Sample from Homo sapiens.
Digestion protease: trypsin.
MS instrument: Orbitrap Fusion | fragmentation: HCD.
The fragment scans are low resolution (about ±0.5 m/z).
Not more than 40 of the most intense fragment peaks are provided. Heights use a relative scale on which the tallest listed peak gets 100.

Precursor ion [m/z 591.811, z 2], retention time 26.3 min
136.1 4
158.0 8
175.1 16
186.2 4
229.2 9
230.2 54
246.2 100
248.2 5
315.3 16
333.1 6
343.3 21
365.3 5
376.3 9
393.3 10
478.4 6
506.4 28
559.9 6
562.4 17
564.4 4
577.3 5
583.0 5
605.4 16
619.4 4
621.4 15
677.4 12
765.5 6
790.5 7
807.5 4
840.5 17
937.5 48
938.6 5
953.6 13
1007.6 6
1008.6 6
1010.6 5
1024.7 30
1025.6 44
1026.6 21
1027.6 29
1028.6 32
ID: [TMT6plex]-IYVC[Carbamidomethyl]GDAR (99%)
Molecular formula: C48[13C]4H84N13[15N]O15S | Theoretical neutral mass: 1181.6066 Da | Share of listed intensity explained: 49% | Cleavages seen: 6 of 7 | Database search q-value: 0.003 | Taxon: Homo sapiens
Matched peaks:
136.1 4 imm. Y
158.0 8 none
175.1 16 y1
186.2 4 none
229.2 9 y2-NH3
230.2 54 none
246.2 100 y2
248.2 5 none
315.3 16 a1
333.1 6 none
343.3 21 b1
365.3 5 none
376.3 9 none
393.3 10 none
478.4 6 a2
506.4 28 b2
559.9 6 none
562.4 17 none
564.4 4 none
577.3 5 a3
583.0 5 precursor-H2O++
605.4 16 b3
619.4 4 none
621.4 15 none
677.4 12 y6
765.5 6 b4
790.5 7 none
807.5 4 none
840.5 17 y7
937.5 48 b6
938.6 5 b6 isotope
953.6 13 none
1007.6 6 none
1008.6 6 b7
1010.6 5 none
1024.7 30 none
1025.6 44 none
1026.6 21 none
1027.6 29 none
1028.6 32 none